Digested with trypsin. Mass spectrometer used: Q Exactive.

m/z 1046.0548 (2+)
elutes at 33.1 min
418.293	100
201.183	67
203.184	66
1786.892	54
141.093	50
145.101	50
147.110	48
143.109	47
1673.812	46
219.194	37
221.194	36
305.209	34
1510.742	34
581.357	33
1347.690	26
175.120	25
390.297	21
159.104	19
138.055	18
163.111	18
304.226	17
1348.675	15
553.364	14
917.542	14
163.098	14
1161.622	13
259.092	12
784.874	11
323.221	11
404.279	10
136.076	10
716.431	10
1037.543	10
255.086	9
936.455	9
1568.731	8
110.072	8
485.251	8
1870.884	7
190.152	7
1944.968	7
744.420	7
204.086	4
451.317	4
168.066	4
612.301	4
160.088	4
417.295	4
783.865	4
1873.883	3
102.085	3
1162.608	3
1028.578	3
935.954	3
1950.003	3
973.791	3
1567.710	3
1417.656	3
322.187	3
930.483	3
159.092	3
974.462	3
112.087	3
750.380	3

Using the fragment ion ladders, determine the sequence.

Since the precursor at m/z 1046.0548 has charge 2+, its neutral mass is 2090.095 Da.

The y series goes from the C-terminus, and its starting value is water plus a proton (19.018):
y1 175.120: +156.102 = R
y2 322.187: +147.067 = F
y3 485.251: +163.064 = Y
y4 917.542: +432.291 = K(+304.21)
y6 1161.622: +244.080 = a mass that would fit D + E, or M(+15.99) + P
y(n) 1347.690: +186.068 = a mass that would fit W, or A + D, or E + G
y(n) 1510.742: +163.052 = Y
y(n) 1673.812: +163.070 = Y
Subtracting the last y ion from MH+: 417.29 = L/I with the terminal +304.21

b ladder, read from the N-terminal end, beginning with a proton (1.007):
b1 418.293: +417.286 = L/I with the terminal +304.21
b2 581.357: +163.064 = Y
b3 744.420: +163.063 = Y
b(n) 930.483: +186.063 = a mass that would fit W, or A + D, or E + G

Reading, N- to C-terminus: (itraq8)-LYY[186.063 Da][244.080 Da]K(itraq8)YFR (unresolved stretches are given as masses). Read L as L or I.

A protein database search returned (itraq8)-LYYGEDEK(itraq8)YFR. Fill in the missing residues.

186.063 Da is GE, whose residues add up to 186.064.
244.080 Da is DE, whose residues add up to 244.070.
Calculated mass 2090.093 Da; observed 2090.095 Da.

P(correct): 0.99
Fragment ions:
b1+	418.29
y10+	1673.81
y9+	1510.74
b2+	581.36
y8+	1347.69
y1+	175.12
a1+	390.30
a2+	553.36
y4+	917.54
y6+	1161.62
imm Y	136.08
a3+	716.43
p-NH3++	1037.54
y3+	485.25
b3+	744.42
y5-H2O+	1028.58
y2+	322.19
b5+	930.48
imm R-NH3	112.09